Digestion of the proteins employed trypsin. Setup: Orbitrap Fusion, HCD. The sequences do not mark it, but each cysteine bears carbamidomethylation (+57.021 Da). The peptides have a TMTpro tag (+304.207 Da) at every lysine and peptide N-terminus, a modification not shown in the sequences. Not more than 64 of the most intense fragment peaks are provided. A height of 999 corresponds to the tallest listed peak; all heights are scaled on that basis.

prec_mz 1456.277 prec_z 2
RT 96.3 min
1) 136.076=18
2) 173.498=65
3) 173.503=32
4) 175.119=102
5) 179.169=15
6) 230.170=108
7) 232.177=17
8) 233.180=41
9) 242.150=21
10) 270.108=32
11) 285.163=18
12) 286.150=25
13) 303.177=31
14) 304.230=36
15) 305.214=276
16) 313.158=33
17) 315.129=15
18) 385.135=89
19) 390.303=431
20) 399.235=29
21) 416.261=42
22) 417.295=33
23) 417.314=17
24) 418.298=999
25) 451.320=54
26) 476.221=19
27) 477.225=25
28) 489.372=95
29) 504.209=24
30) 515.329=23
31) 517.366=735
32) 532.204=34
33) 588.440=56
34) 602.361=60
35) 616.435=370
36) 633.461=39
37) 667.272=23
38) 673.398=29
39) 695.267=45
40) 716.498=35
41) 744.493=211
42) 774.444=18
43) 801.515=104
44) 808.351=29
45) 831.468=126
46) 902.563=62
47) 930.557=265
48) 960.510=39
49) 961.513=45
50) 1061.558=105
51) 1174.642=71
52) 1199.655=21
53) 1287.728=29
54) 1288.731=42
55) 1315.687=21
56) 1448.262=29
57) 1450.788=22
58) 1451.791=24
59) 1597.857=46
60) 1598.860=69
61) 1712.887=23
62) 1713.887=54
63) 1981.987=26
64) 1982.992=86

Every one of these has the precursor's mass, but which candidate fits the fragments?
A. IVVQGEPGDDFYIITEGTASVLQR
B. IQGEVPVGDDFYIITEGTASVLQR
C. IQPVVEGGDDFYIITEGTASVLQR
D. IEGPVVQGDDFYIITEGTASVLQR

Candidate A, IVVQGEPGDDFYIITEGTASVLQR. A count of matched b and y ions gives 23 for A, 17 for B, 17 for C and 17 for D.

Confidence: secure
What each peak is:
| m/z | ion |
|---|---|
| 175.119 | y1 |
| 303.177 | y2 |
| 416.261 | y3 |
| 515.329 | y4 |
| 602.361 | y5 |
| 673.398 | y6 |
| 774.444 | y7 |
| 831.468 | y8 |
| 960.510 | y9 |
| 1061.558 | y10 |
| 1174.642 | y11 |
| 1287.728 | y12 |
| 1450.788 | y13 |
| 1597.857 | y14 |
| 1712.887 | y15 |
| 1981.987 | y18 |
| 418.298 | b1 |
| 517.366 | b2 |
| 616.435 | b3 |
| 744.493 | b4 |
| 801.515 | b5 |
| 930.557 | b6 |
| 1199.655 | b9 |
| 286.150 | y2-NH3 |
| 399.235 | y3-NH3 |
| 390.303 | a1 |
| 489.372 | a2 |
| 588.440 | a3 |
| 716.498 | a4 |
| 902.563 | a6 |
| 242.150 | internal LQ |
| 270.108 | internal PGD |
| 315.129 | internal QGE |
| 385.135 | internal PGDD |
| 532.204 | internal PGDDF |
| 695.267 | internal PGDDFY |
| 136.076 | imm(Y) |
| 305.214 | intact tag |
| 961.513 | y9+i |
| 1288.731 | y12+i |
| 1451.791 | y13+i |
| 1598.860 | y14+i |